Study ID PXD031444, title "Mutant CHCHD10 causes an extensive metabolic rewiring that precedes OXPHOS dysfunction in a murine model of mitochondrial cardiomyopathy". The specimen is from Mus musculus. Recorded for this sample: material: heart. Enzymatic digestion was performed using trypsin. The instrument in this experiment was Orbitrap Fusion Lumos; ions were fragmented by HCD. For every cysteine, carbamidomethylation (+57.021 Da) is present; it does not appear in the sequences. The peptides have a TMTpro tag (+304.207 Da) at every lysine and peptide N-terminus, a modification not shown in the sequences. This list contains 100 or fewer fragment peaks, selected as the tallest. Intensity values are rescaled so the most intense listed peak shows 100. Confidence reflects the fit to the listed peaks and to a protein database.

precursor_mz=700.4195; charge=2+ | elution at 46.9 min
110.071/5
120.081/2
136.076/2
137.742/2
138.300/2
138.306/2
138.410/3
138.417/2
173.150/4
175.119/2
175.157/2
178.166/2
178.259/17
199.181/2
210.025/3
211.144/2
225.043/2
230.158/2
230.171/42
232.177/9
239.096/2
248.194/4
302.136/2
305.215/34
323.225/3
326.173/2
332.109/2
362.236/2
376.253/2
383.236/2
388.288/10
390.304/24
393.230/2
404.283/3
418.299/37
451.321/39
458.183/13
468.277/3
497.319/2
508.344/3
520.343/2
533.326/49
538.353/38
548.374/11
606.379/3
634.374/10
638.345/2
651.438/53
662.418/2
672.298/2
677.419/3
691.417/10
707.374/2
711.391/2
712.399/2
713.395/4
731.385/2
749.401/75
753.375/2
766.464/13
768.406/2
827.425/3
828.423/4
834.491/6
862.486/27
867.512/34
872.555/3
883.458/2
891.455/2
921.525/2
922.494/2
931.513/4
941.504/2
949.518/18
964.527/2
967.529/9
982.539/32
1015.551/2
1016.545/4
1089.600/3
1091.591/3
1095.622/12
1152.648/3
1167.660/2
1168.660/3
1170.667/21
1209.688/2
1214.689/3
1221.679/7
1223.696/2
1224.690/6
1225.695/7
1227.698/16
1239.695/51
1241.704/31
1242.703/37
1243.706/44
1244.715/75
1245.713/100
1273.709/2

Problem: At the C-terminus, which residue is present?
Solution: Lysine, K.

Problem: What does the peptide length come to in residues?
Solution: A total of 7 residues.

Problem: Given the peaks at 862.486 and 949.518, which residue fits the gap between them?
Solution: The gap is 87.032, which matches serine (S), residue mass 87.032.

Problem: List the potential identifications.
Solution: IDTDLSK
Posterior probability: 99%

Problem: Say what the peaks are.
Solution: [(451.321, "y1"), (538.353, "y2"), (651.438, "y3"), (766.464, "y4"), (867.512, "y5"), (982.539, "y6"), (418.299, "b1"), (533.326, "b2"), (634.374, "b3"), (749.401, "b4"), (862.486, "b5"), (949.518, "b6"), (520.343, "y2-H2O"), (964.527, "y6-H2O"), (731.385, "b4-H2O"), (931.513, "b6-H2O"), (390.304, "a1"), (606.379, "a3"), (834.491, "a5"), (921.525, "a6"), (691.417, "parent-H2O++"), (332.109, "internal DTD"), (305.215, "whole tag")]

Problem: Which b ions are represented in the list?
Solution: b1, b2, b3, b4, b5 and b6.

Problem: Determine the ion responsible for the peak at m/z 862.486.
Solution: The peak at m/z 862.486 comes from b5, that is, the first 5 residues (IDTDL), charge 1+.

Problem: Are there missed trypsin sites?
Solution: Count: 0.

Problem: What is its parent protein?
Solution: Succinate dehydrogenase [ubiquinone] iron-sulfur subunit, mitochondrial (Sdhb, Q9CQA3), residues 119 to 125.